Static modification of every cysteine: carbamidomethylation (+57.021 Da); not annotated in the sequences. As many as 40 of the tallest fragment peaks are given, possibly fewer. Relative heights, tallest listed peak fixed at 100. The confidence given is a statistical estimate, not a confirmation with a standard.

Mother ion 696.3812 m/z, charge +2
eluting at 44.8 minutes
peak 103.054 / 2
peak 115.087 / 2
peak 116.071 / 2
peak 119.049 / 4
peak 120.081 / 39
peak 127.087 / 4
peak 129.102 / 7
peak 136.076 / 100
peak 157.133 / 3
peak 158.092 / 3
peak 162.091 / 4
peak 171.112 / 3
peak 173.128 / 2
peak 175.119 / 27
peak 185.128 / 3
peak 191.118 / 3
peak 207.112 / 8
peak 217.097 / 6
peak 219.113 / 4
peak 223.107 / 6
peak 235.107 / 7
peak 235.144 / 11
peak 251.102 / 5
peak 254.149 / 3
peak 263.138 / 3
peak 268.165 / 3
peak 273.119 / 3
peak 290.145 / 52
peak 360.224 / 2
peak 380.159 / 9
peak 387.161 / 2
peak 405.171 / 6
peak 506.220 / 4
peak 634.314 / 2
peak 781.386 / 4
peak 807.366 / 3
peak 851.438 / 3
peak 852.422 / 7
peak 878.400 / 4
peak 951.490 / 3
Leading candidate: IGTVFAALGSDGGVK
Confidence: low, 60%
Fragment matches:
peak 103.054 / 2 none
peak 115.087 / 2 none
peak 116.071 / 2 none
peak 119.049 / 4 none
peak 120.081 / 39 imm F
peak 127.087 / 4 none
peak 129.102 / 7 y1-H2O
peak 136.076 / 100 none
peak 157.133 / 3 none
peak 158.092 / 3 none
peak 162.091 / 4 none
peak 171.112 / 3 b2
peak 173.128 / 2 none
peak 175.119 / 27 none
peak 185.128 / 3 none
peak 191.118 / 3 none
peak 207.112 / 8 none
peak 217.097 / 6 none
peak 219.113 / 4 none
peak 223.107 / 6 none
peak 235.107 / 7 none
peak 235.144 / 11 none
peak 251.102 / 5 none
peak 254.149 / 3 b3-H2O
peak 263.138 / 3 none
peak 268.165 / 3 none
peak 273.119 / 3 none
peak 290.145 / 52 none
peak 360.224 / 2 y4
peak 380.159 / 9 none
peak 387.161 / 2 none
peak 405.171 / 6 none
peak 506.220 / 4 none
peak 634.314 / 2 none
peak 781.386 / 4 none
peak 807.366 / 3 none
peak 851.438 / 3 none
peak 852.422 / 7 none
peak 878.400 / 4 none
peak 951.490 / 3 none

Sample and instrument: The digest was prepared with trypsin. The technique used to fragment the peptides was HCD.